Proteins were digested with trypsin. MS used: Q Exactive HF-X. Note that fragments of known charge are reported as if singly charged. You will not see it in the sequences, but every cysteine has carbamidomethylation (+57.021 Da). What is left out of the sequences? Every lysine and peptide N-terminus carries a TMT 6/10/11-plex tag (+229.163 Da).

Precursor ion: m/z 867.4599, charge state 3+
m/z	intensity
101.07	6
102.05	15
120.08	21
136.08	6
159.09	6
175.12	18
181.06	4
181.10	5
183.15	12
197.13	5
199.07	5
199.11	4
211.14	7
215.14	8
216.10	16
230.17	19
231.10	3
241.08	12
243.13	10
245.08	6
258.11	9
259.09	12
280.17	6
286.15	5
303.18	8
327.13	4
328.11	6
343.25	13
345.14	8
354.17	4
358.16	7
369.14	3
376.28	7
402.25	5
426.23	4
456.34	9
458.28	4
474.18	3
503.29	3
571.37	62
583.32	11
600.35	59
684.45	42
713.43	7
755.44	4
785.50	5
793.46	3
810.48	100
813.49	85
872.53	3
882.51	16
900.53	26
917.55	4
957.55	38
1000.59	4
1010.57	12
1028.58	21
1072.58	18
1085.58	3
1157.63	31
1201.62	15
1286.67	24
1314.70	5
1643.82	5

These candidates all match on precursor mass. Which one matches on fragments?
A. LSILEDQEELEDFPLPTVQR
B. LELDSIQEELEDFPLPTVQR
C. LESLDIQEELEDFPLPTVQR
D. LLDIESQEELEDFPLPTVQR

Pick D, LLDIESQEELEDFPLPTVQR. Matches (b and y ions) = 18 for A, 17 for B, 17 for C and 21 for D.

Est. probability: 0.99
Fragment annotation:
* 175.12 = y1+
* 303.18 = y2+
* 402.25 = y3+
* 503.29 = y4+
* 600.35 = y5+
* 713.43 = y6+
* 810.48 = y7+
* 957.55 = y8+
* 1072.58 = y9+
* 1201.62 = y10+
* 1314.70 = y11+
* 343.25 = b1+
* 456.34 = b2+
* 571.37 = b3+
* 684.45 = b4+
* 813.49 = b5+
* 900.53 = b6+
* 1028.58 = b7+
* 1157.63 = b8+
* 1286.67 = b9+
* 1643.82 = b12+
* 286.15 = y2-NH3+
* 583.32 = y5-NH3+
* 793.46 = y7-NH3+
* 882.51 = b6-H2O+
* 1010.57 = b7-H2O+
* 785.50 = a5+
* 872.53 = a6+
* 1000.59 = a7+
* 181.10 = internal PT-H2O
* 183.15 = internal PL-CO
* 199.11 = internal PT
* 211.14 = internal PL
* 215.14 = internal IE-CO
* 216.10 = internal SQ
* 231.10 = internal EE-CO
* 241.08 = internal EE-H2O
* 243.13 = internal IE
* 245.08 = internal ED
* 258.11 = internal QE
* 259.09 = internal EE
* 327.13 = internal ESQ-H2O
* 345.14 = internal ESQ
* 358.16 = internal DIE
* 426.23 = internal PTVQ
* 474.18 = internal ESQE
* 101.07 = immonium Q
* 102.05 = immonium E
* 120.08 = immonium F
* 230.17 = cleaved tag